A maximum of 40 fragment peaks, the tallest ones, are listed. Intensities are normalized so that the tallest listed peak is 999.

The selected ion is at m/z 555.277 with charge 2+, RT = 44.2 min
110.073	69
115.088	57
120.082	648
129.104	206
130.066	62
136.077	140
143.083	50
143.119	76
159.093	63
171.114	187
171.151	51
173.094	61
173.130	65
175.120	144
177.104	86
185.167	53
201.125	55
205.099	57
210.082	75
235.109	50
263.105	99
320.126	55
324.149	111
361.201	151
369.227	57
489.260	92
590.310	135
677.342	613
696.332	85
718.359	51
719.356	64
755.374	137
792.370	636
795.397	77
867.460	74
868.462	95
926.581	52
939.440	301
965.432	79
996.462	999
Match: IGFDSTQWR [99%]
Modifications: none | Chemical formula: C50H72N14O15 | Share of listed intensity explained: 71% | Bonds covered: 8 of 8 | Protein: Ribitol-5-phosphate transferase FKTN (FKTN, O75072) | Protein positions: 48-56 | Protein's organism: Homo sapiens | Order taken from the database: none
Fragment ions:
110.073	69 [?]
115.088	57 [?]
120.082	648 [imm(F)]
129.104	206 [?]
130.066	62 [?]
136.077	140 [?]
143.083	50 [?]
143.119	76 [a2]
159.093	63 [imm(W)]
171.114	187 [b2]
171.151	51 [?]
173.094	61 [?]
173.130	65 [?]
175.120	144 [y1]
177.104	86 [int GF-CO]
185.167	53 [?]
201.125	55 [?]
205.099	57 [int GF]
210.082	75 [?]
235.109	50 [int FD-CO]
263.105	99 [int FD]
320.126	55 [int GFD]
324.149	111 [?]
361.201	151 [y2]
369.227	57 [?]
489.260	92 [y3]
590.310	135 [y4]
677.342	613 [y5]
696.332	85 [?]
718.359	51 [?]
719.356	64 [?]
755.374	137 [?]
792.370	636 [y6]
795.397	77 [?]
867.460	74 [?]
868.462	95 [?]
926.581	52 [?]
939.440	301 [y7]
965.432	79 [?]
996.462	999 [y8]

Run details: The sample was sourced from Homo sapiens. Enzyme: trypsin. Method used for fragmentation: HCD.